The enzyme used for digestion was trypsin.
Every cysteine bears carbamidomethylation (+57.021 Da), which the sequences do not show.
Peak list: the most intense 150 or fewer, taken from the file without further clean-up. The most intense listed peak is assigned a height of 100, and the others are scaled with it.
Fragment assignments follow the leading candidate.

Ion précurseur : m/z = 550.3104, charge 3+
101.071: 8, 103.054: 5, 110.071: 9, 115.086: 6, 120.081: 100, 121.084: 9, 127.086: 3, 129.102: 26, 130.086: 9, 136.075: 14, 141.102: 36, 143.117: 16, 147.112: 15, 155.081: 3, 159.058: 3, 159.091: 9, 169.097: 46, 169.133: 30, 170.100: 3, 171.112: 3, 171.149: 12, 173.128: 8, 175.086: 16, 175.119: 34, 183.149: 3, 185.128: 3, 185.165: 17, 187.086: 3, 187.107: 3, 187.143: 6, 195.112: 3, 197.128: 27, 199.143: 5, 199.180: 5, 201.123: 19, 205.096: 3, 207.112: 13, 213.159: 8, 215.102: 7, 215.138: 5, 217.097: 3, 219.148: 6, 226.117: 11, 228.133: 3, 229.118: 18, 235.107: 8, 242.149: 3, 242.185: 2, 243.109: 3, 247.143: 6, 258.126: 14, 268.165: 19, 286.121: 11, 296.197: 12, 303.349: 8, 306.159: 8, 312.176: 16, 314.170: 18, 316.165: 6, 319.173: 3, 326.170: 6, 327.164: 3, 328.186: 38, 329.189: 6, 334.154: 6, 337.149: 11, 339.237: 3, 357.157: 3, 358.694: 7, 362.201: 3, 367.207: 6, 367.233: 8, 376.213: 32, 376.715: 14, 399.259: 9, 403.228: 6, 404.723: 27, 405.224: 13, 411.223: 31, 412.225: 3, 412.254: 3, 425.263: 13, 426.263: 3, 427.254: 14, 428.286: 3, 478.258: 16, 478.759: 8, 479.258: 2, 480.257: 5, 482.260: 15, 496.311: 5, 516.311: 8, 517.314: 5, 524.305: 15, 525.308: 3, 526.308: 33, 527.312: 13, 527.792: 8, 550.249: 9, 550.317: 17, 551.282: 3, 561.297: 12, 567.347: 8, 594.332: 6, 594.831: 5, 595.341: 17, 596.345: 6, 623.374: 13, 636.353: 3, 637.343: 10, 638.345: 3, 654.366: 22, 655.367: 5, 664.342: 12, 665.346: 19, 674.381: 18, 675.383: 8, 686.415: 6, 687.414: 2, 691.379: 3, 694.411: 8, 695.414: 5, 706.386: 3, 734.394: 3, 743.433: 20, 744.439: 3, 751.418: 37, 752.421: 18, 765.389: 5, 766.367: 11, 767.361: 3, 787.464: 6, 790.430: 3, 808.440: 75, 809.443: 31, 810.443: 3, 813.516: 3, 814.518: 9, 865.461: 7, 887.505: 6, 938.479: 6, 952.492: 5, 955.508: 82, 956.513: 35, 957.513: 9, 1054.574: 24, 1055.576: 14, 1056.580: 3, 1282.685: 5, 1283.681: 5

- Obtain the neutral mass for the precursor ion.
  Mass (neutral) 1647.909 Da, computed as (m/z − 1.00728) × 3.

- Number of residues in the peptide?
  15 residues.

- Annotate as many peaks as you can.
    175.119 y1
  312.176 y2
  425.263 y3
  526.308 y4
  654.366 y5
  751.418 y6
  376.213 y6²⁺
  808.440 y7
  404.723 y7²⁺
  955.508 y8
  478.258 y8²⁺
  1054.574 y9
  527.792 y9²⁺
  169.097 b2
  595.341 b6
  694.411 b7
  636.353 y5-H2O
  637.343 y5-NH3
  319.173 y5-NH3²⁺
  734.394 y6-NH3
  367.207 y6-H2O²⁺
  790.430 y7-H2O
  938.479 y8-NH3
  141.102 a2
  567.347 a6
  127.086 int. GP-CO
  155.081 int. GP
  171.149 int. VV-CO
  185.165 int. IV-CO
  187.107 int. VD-CO
  187.143 int. TL-CO
  197.128 int. TL-H2O
  199.143 int. VV
  205.096 int. FG
  213.159 int. IV
  215.102 int. VD
  215.138 int. TL
  219.148 int. VF-CO
  226.117 int. PQ
  247.143 int. VF
  314.170 int. VDV
  327.164 int. PQT
  328.186 int. IVD
  427.254 int. IVDV
  480.257 int. QTLH
  524.305 int. PIVDV
  623.374 int. PIVDVV
  101.071 immonium Q
  110.071 immonium H
  120.081 immonium F
  121.084 immonium F+i
  170.100 b2+i
  329.189 int. IVD+i
  376.715 y6²⁺+i
  405.224 y7²⁺+i
  426.263 y3+i
  478.759 y8²⁺+i
  479.258 y8²⁺+2i
  525.308 int. PIVDV+i
  527.312 y4+i
  596.345 b6+i
  638.345 y5-NH3+i
  655.367 y5+i
  695.414 b7+i
  752.421 y6+i
  809.443 y7+i
  810.443 y7+2i
  956.513 y8+i
  957.513 y8+2i
  1055.576 y9+i
  1056.580 y9+2i

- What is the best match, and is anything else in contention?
  APIVDVVFGPQTLHR (confidence 99%)

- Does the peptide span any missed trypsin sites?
  Missed cleavages: none.

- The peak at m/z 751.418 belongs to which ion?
  The peak at m/z 751.418 is assigned to y6, which represents the last 6 residues (PQTLHR), charge 1+.

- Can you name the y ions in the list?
  y1, y2, y3, y4, y5, y6, y7, y8 and y9.